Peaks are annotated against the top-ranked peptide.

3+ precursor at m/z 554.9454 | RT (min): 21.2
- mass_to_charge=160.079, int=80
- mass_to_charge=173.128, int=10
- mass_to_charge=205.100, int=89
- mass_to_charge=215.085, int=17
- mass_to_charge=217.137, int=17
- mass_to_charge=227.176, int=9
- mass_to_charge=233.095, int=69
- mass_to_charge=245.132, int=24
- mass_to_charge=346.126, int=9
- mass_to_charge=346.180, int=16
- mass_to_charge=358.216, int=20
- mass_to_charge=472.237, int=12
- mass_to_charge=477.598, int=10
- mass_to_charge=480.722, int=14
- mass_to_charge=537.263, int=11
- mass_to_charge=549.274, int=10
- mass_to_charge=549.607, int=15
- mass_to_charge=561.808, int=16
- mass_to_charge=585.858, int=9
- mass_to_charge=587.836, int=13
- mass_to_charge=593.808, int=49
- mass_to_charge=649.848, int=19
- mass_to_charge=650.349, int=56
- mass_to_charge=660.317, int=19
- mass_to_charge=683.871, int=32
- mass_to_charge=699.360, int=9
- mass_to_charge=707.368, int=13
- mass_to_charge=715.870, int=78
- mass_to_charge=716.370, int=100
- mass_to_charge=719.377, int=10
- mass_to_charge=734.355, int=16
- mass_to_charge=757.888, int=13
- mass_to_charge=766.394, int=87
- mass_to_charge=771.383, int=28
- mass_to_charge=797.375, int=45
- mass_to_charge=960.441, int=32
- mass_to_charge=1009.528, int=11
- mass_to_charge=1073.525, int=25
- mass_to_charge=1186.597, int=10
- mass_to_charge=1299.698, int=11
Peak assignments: 472.237 (y4+) | 660.317 (y6+) | 797.375 (y7+) | 960.441 (y8+) | 480.722 (y8++) | 1073.525 (y9+) | 537.263 (y9++) | 1186.597 (y10+) | 593.808 (y10++) | 1299.698 (y11+) | 650.349 (y11++) | 715.870 (y12++) | 766.394 (y13++) | 233.095 (b2+) | 1009.528 (y9-CH4SO+) | 561.808 (y10-CH4SO++) | 683.871 (y12-CH4SO++) | 215.085 (b2-H2O+) | 346.126 (b3-H2O+) | 205.100 (a2+) | 549.274 (precursor-NH3+++) | 217.137 (internal ML-CO) | 227.176 (internal LL) | 245.132 (internal ML) | 346.180 (internal TML) | 358.216 (internal MLL) | 549.607 (precursor-NH3+++ 13C) | 716.370 (y12++ 13C)
Possible peptides:
  MTMLLLYHSTM[Oxidation]SSK[Label:2H(4)] - 0.99
Mods: oxidation on M11 and a SILAC label on K14
Precursor mass error: +0.9 ppm
Matched intensity: 80%
Precursor neutral mass: 1661.814 Da
Residues the ladder does not order: S9-T10, M11-K14

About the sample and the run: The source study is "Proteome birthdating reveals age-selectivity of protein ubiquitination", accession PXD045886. Origin (species): Homo sapiens. Conditions of this sample: treatment: vehicle (DMSO). For digestion, trypsin was used. The mass spectrometer used was Orbitrap Fusion Lumos, with HCD as the fragmentation method.